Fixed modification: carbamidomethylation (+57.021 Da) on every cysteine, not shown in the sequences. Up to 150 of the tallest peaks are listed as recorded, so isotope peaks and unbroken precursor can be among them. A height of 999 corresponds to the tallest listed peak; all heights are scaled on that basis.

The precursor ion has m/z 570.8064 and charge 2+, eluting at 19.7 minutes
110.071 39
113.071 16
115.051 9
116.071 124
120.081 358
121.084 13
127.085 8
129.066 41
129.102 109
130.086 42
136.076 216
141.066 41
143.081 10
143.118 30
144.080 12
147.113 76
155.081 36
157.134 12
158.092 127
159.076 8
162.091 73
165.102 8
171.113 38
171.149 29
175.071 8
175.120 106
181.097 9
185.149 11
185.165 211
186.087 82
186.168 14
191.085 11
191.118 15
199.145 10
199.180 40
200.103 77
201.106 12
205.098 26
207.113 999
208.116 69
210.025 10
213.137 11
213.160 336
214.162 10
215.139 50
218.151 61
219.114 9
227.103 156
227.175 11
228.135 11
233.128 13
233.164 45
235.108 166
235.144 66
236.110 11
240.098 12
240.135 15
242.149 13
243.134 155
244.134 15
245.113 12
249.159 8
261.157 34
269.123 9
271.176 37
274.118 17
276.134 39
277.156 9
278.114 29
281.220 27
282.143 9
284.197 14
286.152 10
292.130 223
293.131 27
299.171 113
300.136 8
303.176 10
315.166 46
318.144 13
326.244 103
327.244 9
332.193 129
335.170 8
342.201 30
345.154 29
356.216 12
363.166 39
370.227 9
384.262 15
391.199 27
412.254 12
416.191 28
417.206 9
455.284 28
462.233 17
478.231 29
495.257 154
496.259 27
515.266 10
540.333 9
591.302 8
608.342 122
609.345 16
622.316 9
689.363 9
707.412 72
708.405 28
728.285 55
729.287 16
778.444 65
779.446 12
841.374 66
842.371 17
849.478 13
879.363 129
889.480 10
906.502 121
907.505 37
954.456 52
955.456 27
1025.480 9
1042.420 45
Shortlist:
1. SFGAAVIFNSK (very strong)
Modifications: none
Molecular formula: C53H81N13O15
Theoretical neutral mass: 1139.5975 Da
Precursor mass error: +0.6 ppm
Share of listed intensity explained: 58%
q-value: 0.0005
Peak assignments:
147.11,y1
495.26,y4
608.34,y5
707.41,y6
778.44,y7
849.48,y8
906.50,y9
235.11,b2
292.13,b3
363.17,b4
129.10,y1-H2O
130.09,y1-NH3
478.23,y4-NH3
889.48,y9-NH3
274.12,b3-H2O
345.15,b4-H2O
416.19,b5-H2O
515.27,b6-H2O
207.11,a2
335.17,a4
129.07,internal GA
143.08,internal AA
143.12,internal AV-CO
171.11,internal AV
185.17,internal VI-CO
200.10,internal GAA
205.10,internal FG
213.16,internal VI
242.15,internal AAV
276.13,internal FGA
284.20,internal AVI
299.17,internal GAAV
462.23,internal IFNS
120.08,imm(F)
121.08,imm(F) M+1
186.17,internal VI-CO M+1
201.11,internal GAA M+1
208.12,a2 M+1
214.16,internal VI M+1
236.11,b2 M+1
293.13,b3 M+1
496.26,y4 M+1
609.35,y5 M+1
779.45,y7 M+1
907.51,y9 M+1

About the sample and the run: Digestion of the proteins employed trypsin. For these measurements the instrument was Q Exactive.